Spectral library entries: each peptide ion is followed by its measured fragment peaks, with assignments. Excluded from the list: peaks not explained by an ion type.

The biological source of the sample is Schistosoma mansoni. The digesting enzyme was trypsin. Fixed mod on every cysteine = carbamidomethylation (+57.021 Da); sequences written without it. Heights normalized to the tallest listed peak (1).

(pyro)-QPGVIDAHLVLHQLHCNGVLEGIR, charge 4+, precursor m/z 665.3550
<pre>
mass=209.090;height=0.436 (b2),
mass=288.203;height=0.246 (y2),
mass=324.130;height=0.307 (internal-DAH),
mass=337.186;height=0.723 (a4),
mass=345.223;height=0.348 (y3),
mass=365.181;height=0.222 (b4),
mass=379.208;height=0.151 (internal-LHQ),
mass=437.215;height=0.346 (internal-IDAH),
mass=474.267;height=0.298 (y4),
mass=587.354;height=0.411 (y5),
mass=689.852;height=0.117 (y12-NH3++),
mass=743.445;height=0.185 (y7),
mass=857.489;height=0.426 (y8),
mass=1017.517;height=0.812 (y9),
mass=1154.571;height=1.000 (y10),
mass=1267.658;height=0.534 (y11),
mass=1395.708;height=0.204 (y12),
mass=1532.774;height=0.651 (y13),
mass=1645.861;height=0.445 (y14),
mass=1744.936;height=0.512 (y15),
mass=1858.022;height=0.427 (y16),
mass=1995.067;height=0.239 (y17)
</pre>
Conf.: 99%

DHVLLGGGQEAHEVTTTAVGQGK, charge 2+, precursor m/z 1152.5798
<pre>
mass=171.111;height=0.018 (internal-LG),
mass=186.123;height=0.024 (y2-H2O),
mass=201.087;height=0.018 (internal-EA),
mass=201.122;height=0.015 (internal-VT),
mass=204.134;height=0.093 (y2),
mass=225.098;height=0.050 (a2),
mass=227.173;height=0.016 (internal-LL),
mass=228.133;height=0.016 (internal-LGG),
mass=235.082;height=0.015 (b2-H2O),
mass=243.110;height=0.015 (internal-GGQ),
mass=253.092;height=0.816 (b2),
mass=315.164;height=0.032 (y3-NH3),
mass=324.164;height=0.023 (a3),
mass=332.198;height=0.028 (y3),
mass=334.150;height=0.075 (b3-H2O),
mass=352.161;height=1.000 (b3),
mass=372.185;height=0.031 (y4-NH3),
mass=389.213;height=0.280 (y4),
mass=465.247;height=0.369 (b4),
mass=488.280;height=0.100 (y5),
mass=559.321;height=0.067 (y6),
mass=578.330;height=0.095 (b5),
mass=635.349;height=0.041 (b6),
mass=862.460;height=0.033 (y9),
mass=877.447;height=0.034 (b9),
mass=1090.562;height=0.047 (y11),
mass=1214.579;height=0.052 (b12),
mass=1227.625;height=0.080 (y12),
mass=1298.678;height=0.040 (y13),
mass=1442.689;height=0.082 (b14),
mass=1726.833;height=0.099 (y18),
mass=1727.852;height=0.192 (b17-H2O),
mass=1728.822;height=0.054 (b17-NH3),
mass=1839.897;height=0.062 (y19)
</pre>
Conf.: 99%

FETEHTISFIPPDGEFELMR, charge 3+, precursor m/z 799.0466
<pre>
mass=175.119;height=0.241 (y1),
mass=277.118;height=0.047 (b2),
mass=368.155;height=0.040 (internal-TEH),
mass=419.242;height=0.053 (y3),
mass=548.282;height=0.048 (y4),
mass=616.275;height=0.058 (a5),
mass=644.266;height=0.084 (b5),
mass=695.352;height=0.140 (y5),
mass=727.300;height=0.059 (b6-H2O),
mass=745.311;height=0.155 (b6),
mass=840.385;height=0.067 (b7-H2O),
mass=858.392;height=0.059 (b7),
mass=881.420;height=0.405 (y7),
mass=927.422;height=0.222 (b8-H2O),
mass=945.436;height=0.118 (b8),
mass=979.433;height=0.046 (y8-NH3),
mass=996.443;height=0.251 (y8),
mass=1064.498;height=0.038 (a9),
mass=1074.486;height=0.189 (b9-H2O),
mass=1092.507;height=0.073 (b9),
mass=1093.495;height=0.757 (y9),
mass=1190.537;height=1.000 (y10),
mass=1205.590;height=0.048 (b10)
</pre>
Conf.: 99%